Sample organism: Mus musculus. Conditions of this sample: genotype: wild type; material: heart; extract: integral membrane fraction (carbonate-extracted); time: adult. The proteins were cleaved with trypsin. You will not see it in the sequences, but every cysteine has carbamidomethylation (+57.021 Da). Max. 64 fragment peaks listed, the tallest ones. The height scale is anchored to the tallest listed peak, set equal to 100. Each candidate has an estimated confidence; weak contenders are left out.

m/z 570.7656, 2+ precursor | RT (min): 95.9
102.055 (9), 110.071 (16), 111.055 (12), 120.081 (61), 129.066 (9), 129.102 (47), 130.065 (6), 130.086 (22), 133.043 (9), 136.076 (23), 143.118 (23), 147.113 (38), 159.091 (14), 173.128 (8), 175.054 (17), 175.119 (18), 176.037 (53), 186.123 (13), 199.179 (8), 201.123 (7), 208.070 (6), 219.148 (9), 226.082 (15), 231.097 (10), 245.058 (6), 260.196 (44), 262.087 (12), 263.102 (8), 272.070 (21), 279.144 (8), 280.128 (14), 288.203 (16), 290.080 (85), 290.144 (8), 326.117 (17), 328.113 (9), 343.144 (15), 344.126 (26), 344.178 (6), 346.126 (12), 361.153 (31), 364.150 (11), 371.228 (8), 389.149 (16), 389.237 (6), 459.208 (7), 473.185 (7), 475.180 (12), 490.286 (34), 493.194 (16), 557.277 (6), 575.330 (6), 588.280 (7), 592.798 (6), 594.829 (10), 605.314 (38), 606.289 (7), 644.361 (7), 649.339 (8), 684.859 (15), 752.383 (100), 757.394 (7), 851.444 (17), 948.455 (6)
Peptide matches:
1) (fo)-M(ox)NVFDTELK	0.90
Elemental formula: C49H77N11O18S
Theoretical neutral mass: 1139.5169 Da
Precursor mass error: -0.2 ppm
Species: Mus musculus
Order not fixed by the main ion series: none
Fragment annotation: 752.38 [y6+]; 290.08 [b2+]; 120.08 [immonium F]; 176.04 [b1+]; 129.10 [y1-H2O+]; 260.20 [y2+]; 605.31 [y5+]; 147.11 [y1+]; 490.29 [y4+]; 361.15 [a3+]; 130.09 [y1-NH3+]; 272.07 [b2-H2O+]; 851.44 [y7+]; 389.15 [b3+]; 493.19 [int(FDTE)]; 226.08 [b2-CH4SO+]; 346.13 [int(DTE)]; 262.09 [a2+]; 364.15 [int(FDT)]; 231.10 [int(TE)]; 102.06 [immonium E]; 328.11 [int(DTE-H2O)]; 263.10 [int(FD)]; 371.23 [y3-H2O+]; 459.21 [int(DTEL)]; 344.18 [int(TEL)]; 389.24 [y3+]